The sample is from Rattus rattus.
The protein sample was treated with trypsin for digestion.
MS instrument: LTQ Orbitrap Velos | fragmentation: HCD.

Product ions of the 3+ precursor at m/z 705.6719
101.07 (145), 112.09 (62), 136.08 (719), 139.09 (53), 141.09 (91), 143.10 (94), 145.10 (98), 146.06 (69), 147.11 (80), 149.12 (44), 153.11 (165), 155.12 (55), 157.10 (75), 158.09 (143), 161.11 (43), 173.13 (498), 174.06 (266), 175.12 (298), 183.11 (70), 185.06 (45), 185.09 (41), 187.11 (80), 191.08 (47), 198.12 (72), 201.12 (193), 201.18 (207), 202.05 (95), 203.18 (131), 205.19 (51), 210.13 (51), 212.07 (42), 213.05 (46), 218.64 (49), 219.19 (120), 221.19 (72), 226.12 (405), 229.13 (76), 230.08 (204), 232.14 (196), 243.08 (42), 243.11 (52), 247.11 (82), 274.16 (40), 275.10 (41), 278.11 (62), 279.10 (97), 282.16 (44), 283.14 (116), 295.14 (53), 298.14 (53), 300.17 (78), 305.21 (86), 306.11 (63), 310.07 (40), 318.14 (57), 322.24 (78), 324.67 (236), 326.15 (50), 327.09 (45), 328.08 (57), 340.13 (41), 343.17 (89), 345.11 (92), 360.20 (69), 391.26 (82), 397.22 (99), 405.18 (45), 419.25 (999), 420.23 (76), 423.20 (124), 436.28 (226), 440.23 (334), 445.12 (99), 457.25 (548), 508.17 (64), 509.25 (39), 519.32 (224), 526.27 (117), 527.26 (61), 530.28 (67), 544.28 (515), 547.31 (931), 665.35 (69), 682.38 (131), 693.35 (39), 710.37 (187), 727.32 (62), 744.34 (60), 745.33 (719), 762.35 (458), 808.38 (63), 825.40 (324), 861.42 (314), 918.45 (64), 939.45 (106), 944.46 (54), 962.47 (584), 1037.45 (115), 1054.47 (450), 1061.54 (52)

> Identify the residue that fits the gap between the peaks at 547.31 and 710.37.
The distance between the peaks is 163.06, which fits the residue mass of tyrosine (Y), 163.06.

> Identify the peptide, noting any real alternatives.
[+304.2054]-NQYDNDVTVW[+31.9898]SPQGR, 90%

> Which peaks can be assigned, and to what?
mz,ion
419.25,b1
547.31,b2
745.33,y6-NH3
136.08,immonium Y
962.47,y8
457.25,y4
544.28,y5
173.13,int(VT-CO)
762.35,y6
1054.47,b6
226.12,int(PQ)
440.23,y4-NH3
825.40,b4
861.42,y7
175.12,y1
519.32,a2
230.08,int(DN)
232.14,y2
201.12,int(VT)
710.37,b3
101.07,immonium Q
158.09,y1-NH3
682.38,a3
526.27,y5-H2O
283.14,int(PQG)
1037.45,b6-NH3
939.45,b5
279.10,int(YD)
345.11,int(DND)
343.17,y3-NH3
305.21,tag ion
391.26,a1
229.13,y4++
157.10,int(SP-CO)
198.12,int(PQ-CO)
183.11,int(VT-H2O)
360.20,y3
530.28,b2-NH3
508.17,int(YDND)
808.38,b4-NH3
306.11,int(W[+31.9898]S)
112.09,immonium R-NH3
278.11,int(W[+31.9898]S-CO)
527.26,y5-NH3
744.34,y6-H2O
318.14,int(VW[+31.9898])
944.46,y8-H2O
1061.54,y9
185.09,int(SP)
693.35,b3-NH3

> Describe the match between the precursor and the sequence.
Computed m/z 705.6730, giving -1.6 ppm error.

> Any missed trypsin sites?
No missed cleavages.

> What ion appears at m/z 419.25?
m/z 419.25 is b1: the first residue (N), charge 1+.